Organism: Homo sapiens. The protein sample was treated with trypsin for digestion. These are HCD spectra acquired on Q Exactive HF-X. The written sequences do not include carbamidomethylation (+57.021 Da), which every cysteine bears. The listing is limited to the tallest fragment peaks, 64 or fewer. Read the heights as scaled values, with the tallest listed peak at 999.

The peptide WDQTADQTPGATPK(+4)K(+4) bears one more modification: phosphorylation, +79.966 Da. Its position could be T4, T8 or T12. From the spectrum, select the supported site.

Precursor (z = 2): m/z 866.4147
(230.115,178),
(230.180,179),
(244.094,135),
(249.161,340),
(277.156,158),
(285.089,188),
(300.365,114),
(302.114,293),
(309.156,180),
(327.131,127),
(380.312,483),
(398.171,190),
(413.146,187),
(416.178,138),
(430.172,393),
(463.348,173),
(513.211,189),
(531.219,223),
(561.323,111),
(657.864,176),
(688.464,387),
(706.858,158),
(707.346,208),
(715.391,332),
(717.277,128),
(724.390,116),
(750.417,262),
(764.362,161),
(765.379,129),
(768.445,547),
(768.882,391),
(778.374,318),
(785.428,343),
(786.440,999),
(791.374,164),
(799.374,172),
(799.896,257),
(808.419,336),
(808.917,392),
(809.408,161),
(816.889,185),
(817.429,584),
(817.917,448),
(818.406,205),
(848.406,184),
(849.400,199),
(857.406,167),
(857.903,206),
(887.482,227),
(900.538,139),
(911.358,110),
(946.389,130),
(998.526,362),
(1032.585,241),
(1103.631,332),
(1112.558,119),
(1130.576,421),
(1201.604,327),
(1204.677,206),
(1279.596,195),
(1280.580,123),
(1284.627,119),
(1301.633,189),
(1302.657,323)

The peptide is WDQTADQTPGAT(ph)PK(+4)K(+4); the site is T12. The ions y4 at 561.323, y7 at 786.440 and b8 at 946.389 fit T12 and not T8. Putting the modification on T12 matches y7 at 786.440, y10 at 1130.576 and y11 at 1201.604; putting it on T4 does not.

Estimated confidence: very strong
Peak assignments: 786.440 (y7), 817.429 (precursor-98^2), 380.312 (y3), 1130.576 (y10), 430.172 (b3), 688.464 (y7-98), 998.526 (y9-17), 1103.631 (y11-98), 1201.604 (y11), 1302.657 (y12), 302.114 (b2), 1032.585 (y10-98), 887.482 (y8), 531.219 (b4), 707.346 (y13-17^2), 1204.677 (y12-98), 857.903 (precursor-17^2), 513.211 (b4-18), 413.146 (b3-17), 230.180 (internal PK(+4)), 230.115 (internal QT), 463.348 (y4-98), 857.406 (precursor-18^2), 764.362 (y14-18^2), 706.858 (y13-18^2), 416.178 (internal DQTA), 244.094 (internal DQ), 946.389 (b8), 717.277 (b6), 1112.558 (y10-18), 1284.627 (y12-18), 724.390 (y14-98^2), 561.323 (y4)